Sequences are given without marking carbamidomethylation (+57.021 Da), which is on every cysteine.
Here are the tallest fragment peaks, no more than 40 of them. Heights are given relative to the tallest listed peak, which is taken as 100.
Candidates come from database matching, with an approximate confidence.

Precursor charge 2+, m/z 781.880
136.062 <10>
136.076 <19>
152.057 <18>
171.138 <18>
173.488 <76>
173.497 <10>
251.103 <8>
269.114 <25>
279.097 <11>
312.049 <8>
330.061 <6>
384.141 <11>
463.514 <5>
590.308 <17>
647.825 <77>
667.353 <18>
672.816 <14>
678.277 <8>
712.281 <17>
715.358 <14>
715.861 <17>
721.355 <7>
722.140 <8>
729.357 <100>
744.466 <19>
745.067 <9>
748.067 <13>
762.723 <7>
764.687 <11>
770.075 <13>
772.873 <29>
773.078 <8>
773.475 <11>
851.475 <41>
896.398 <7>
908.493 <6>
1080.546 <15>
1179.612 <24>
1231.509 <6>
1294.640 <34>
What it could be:
* RPDGQILAGGDVDYS, high, 99%
PTMs: none | Monoisotopic mass: 1561.7372 Da | Bond coverage: 7 of 14 | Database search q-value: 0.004 | Neutral mass: 1561.745 Da | Residues the ladder does not order: R1-I6, L7-A8, G10-D11
Assigned peaks: [(729.357, "b14^2+"), (647.825, "b13^2+"), (851.475, "b8"), (1294.640, "b13"), (772.873, "precursor-18^2+"), (269.114, "y2"), (1179.612, "b12"), (136.076, "Imm-Y"), (667.353, "b6"), (712.281, "y7"), (590.308, "b12^2+"), (1080.546, "b11"), (279.097, "int. DY"), (384.141, "y3"), (251.103, "y2-18"), (896.398, "y9"), (908.493, "b9")]

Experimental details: Digestion protease: trypsin. Acquisition details: instrument Orbitrap Fusion, fragmentation HCD.